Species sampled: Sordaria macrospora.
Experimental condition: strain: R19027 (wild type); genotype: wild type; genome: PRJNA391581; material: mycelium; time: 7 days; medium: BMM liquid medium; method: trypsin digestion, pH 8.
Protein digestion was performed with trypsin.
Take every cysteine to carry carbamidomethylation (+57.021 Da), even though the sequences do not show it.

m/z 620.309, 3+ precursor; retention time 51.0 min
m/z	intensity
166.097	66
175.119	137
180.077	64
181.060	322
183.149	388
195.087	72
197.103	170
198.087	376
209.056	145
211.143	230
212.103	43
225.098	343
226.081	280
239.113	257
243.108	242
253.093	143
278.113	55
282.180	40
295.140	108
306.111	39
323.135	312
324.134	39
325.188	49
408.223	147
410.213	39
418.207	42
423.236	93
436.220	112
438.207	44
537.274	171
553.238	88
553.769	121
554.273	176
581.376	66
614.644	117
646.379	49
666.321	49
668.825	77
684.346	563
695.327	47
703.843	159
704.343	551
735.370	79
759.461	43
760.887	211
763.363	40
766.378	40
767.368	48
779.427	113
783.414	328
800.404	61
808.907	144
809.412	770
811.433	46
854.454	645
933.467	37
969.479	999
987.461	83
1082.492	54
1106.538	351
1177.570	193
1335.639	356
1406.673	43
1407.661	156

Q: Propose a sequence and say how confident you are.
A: QNPLAGTAHDAVFNTFR, 0.99

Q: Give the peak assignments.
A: 175.119 (y1), 423.236 (y3), 537.274 (y4), 684.346 (y5), 783.414 (y6), 854.454 (y7), 969.479 (y8), 1106.538 (y9), 553.769 (y9++), 1177.570 (y10), 1335.639 (y12), 1406.673 (y13), 703.843 (y13++), 808.907 (y15++), 243.108 (b2), 766.378 (y6-NH3), 695.327 (y13-NH3++), 800.404 (y15-NH3++), 225.098 (b2-H2O), 226.081 (b2-NH3), 323.135 (b3-NH3), 436.220 (b4-NH3), 735.370 (b8-H2O), 987.461 (b10-H2O), 614.644 (precursor-NH3+++), 183.149 (int(PL-CO)), 211.143 (int(PL)), 212.103 (int(NP)), 253.093 (int(HD)), 282.180 (int(PLA)), 325.188 (int(NPL))

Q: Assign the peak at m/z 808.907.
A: The identity of the m/z 808.907 peak is y15++: the last 15 residues (PLAGTAHDAVFNTFR), charge 2+.

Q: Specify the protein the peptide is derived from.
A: Cytochrome b-c1 complex subunit 8 (SMACR_05531, A0A8S8ZW42), residues 47 to 63.